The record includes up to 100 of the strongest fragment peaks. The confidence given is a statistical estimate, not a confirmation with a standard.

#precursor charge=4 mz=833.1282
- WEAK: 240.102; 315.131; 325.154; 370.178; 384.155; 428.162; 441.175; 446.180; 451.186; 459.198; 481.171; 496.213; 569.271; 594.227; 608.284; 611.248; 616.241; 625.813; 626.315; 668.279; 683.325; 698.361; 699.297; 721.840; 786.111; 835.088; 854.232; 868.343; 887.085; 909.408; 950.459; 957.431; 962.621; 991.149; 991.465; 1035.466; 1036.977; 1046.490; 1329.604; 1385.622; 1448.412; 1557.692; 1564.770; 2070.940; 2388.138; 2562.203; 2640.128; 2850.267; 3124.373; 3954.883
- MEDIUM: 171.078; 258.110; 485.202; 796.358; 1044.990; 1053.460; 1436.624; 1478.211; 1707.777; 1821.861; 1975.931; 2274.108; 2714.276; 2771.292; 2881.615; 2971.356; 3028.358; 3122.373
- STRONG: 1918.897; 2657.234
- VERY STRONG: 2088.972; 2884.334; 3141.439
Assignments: 950.459 is y10, 625.813 is y13++, 1564.770 is y16, 1821.861 is y19, 1918.897 is y20, 1975.931 is y21, 2088.972 is y22, 1044.990 is y22++, 2274.108 is y24, 2657.234 is y28, 2714.276 is y29, 2771.292 is y30, 2884.334 is y31, 2971.356 is y32, 3028.358 is y33, 3141.439 is y34, 786.111 is y34++++, 616.241 is b7, 2070.940 is y22-H2O, 3124.373 is y34-NH3, 428.162 is b5-H2O, 171.078 is internal P[+15.9949]G, 258.110 is internal P[+15.9949]GS, 315.131 is internal QGE, 325.154 is internal P[+15.9949]GGP, 384.155 is internal PGND, 441.175 is internal PGNDG, 485.202 is internal P[+15.9949]GSP[+15.9949]GG, 496.213 is internal P[+15.9949]GGPGN, 569.271 is internal PGNDGK
Plausible peptides:
- GMP[+15.9949]GSP[+15.9949]GGPGNDGKP[+15.9949]GPP[+15.9949]GSQGESGRP[+15.9949]GP[+15.9949]PGPSGPR (confidence 0.20)
- GM[+15.9949]PGSP[+15.9949]GGPGNDGKP[+15.9949]GPP[+15.9949]GSQGESGRP[+15.9949]GPP[+15.9949]GPSGPR (confidence 0.15)
- something unlisted (confidence 0.65)

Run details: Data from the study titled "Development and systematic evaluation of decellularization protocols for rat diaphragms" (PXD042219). Species: Rattus norvegicus. Enzyme used for proteolysis: trypsin. MS instrument: impact II.